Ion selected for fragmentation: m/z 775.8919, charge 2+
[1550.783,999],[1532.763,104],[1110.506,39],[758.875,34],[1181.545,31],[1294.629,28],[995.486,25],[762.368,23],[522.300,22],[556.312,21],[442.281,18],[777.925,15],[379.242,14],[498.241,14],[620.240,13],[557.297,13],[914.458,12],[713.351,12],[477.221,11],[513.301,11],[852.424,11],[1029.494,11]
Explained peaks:
1550.783 p
1110.506 y_10
1181.545 y_11
1294.629 y_12
995.486 y_9
522.300 y_4
556.312 b_5
498.241 y_9++
914.458 b_9
1029.494 b_10
Proposed peptide: KQIADSGVDDSIFR [probable, 90%]
Mods: none | Theoretical neutral mass: 1549.7736 Da | Bond coverage: 6 of 13 | Protein: Signal recognition particle protein (srp, A0A0H3CCF4) | Position in protein: 362-375 | Observed mass: 1549.769 Da

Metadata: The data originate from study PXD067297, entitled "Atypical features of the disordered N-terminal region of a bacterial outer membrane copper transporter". Organism of origin: Caulobacter vibrioides NA1000. Sample details: strain: NA1000; medium: PYE. The peptides result from digestion with trypsin. The measurements were made on timsTOF Pro.